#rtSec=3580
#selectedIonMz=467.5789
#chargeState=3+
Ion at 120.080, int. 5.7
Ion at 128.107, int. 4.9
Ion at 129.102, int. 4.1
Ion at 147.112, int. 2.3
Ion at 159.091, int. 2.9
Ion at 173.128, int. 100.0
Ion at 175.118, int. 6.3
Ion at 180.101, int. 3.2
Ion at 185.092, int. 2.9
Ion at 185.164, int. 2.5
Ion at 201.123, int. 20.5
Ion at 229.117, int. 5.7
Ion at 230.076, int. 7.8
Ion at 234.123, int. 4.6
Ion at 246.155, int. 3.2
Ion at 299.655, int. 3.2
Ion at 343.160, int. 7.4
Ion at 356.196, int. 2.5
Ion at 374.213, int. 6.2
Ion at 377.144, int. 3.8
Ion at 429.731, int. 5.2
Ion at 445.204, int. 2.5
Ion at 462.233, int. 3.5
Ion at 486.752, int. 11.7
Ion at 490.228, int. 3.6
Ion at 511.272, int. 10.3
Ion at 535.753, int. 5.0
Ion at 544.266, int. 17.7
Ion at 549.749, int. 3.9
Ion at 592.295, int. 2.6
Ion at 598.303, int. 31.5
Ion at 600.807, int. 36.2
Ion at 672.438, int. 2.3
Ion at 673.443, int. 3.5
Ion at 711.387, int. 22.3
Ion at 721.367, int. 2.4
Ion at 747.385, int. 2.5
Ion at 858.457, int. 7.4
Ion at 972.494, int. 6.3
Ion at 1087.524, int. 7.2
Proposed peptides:
  TVIDNFLSHQAR: 0.99
Modifications: none
Theoretical neutral mass: 1399.7208 Da
Precursor error: -4.2 ppm
Backbone bonds with an ion: 10 of 11
Protein match: Putative glycogen debranching enzyme (NVIE_006100, A0A060HGW7)
Protein positions: 488-499
Species: Nitrososphaera viennensis
Measured neutral mass: 1399.715 Da
Order taken from the database: T1-V2
Matched peaks:
ion	m/z
immonium F	120.080
a2	173.128
y1	175.118
b2	201.123
internal-ID	229.117
internal-DN	230.076
y2	246.155
y5++	299.655
internal-IDN	343.160
y6++	356.196
y3	374.213
internal-DNF	377.144
y7++	429.731
internal-NFLS	462.233
y8++	486.752
internal-IDNF	490.228
y4	511.272
y9-NH3++	535.753
y9++	544.266
y10-NH3++	592.295
y5	598.303
y10++	600.807
y6	711.387
y7	858.457
y8	972.494
y9	1087.524

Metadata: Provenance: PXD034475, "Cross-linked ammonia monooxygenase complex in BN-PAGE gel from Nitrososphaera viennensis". In terms of species, the sample is from Nitrososphaera viennensis EN76. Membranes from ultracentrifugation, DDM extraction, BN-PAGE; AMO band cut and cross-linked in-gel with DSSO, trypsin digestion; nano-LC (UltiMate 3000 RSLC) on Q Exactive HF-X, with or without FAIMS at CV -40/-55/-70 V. Recorded for this sample: strain: EN76; material: membrane protein complex (ammonia monooxygenase band); treatment: DSSO cross-linking; medium: freshwater medium with ammonium chloride and pyruvate, continuous culture; extract: DDM membrane extract, BN-PAGE band 7. The proteins were cleaved with trypsin. Fragmentation mode: HCD.